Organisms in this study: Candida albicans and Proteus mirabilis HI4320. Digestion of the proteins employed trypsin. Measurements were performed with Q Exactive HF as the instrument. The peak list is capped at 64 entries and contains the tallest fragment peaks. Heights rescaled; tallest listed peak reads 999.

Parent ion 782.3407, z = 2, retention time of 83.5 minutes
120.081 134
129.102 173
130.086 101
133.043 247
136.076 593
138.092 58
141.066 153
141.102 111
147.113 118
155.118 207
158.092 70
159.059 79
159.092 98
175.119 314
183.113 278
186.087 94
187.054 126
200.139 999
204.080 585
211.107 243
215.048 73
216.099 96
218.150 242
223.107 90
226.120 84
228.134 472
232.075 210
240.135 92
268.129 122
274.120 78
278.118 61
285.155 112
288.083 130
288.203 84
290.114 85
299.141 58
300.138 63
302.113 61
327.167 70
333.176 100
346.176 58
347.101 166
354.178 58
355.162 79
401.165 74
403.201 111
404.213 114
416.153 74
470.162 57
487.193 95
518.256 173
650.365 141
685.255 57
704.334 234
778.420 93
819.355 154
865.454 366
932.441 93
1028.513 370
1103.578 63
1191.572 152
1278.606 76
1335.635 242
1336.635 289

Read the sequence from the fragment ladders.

Precursor (2+) at m/z 782.3407: neutral mass 1562.667 Da.

Beginning at water plus a proton (19.018), read the y ions from the C-terminus:
y1 147.113: +128.095 = K
y2 218.150: +71.037 = A
y3 333.176: +115.026 = D
y4 404.213: +71.037 = A
y5 518.256: +114.043 = N
y6 704.334: +186.078 = W
y7 819.355: +115.021 = D
y8 932.441: +113.086 = L/I
The gap from the last y ion to the whole peptide (MH+) is 631.23, which corresponds to a gap, not read here

b series | from N-terminus | start H+ (1.007):
b2 232.075: +231.068 = a gap (could be A + C(+57.02), in either order)
b3 347.101: +115.026 = D

From b 347.101, y 932.441 and the neutral mass: 285.14 = a gap (could be E + R, or V + W, in either order)

Reading, N- to C-terminus: <gap 231.068>D<gap 285.14>LDWNADAK (unresolved stretches are given as masses). Read L as L or I.

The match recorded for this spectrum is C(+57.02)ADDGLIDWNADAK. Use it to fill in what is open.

C(+57.02)A weighs 231.068, for the gap of 231.068.
DGL weighs 285.132, for the gap of 285.14.
The peptide's calculated mass is 1562.667 Da.

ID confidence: 0.99
Marked peaks: {"y1 +K": 147.11, "y2 +A": 218.15, "y3 +D": 333.18, "y4 +A": 404.21, "y5 +N": 518.26, "y6 +W": 704.33, "y7 +D": 819.36, "y8 +I": 932.44, "b2 +C(+57.02)A": 232.08, "b3 +D": 347.10, "y1-18": 129.10, "y1-17": 130.09, "y2-18": 200.14, "a1": 133.04, "a2": 204.08, "internal-DDG": 288.08, "internal-DDGL": 401.17, "internal-DWN": 416.15, "internal-DWNA": 487.19, "W immonium": 159.09}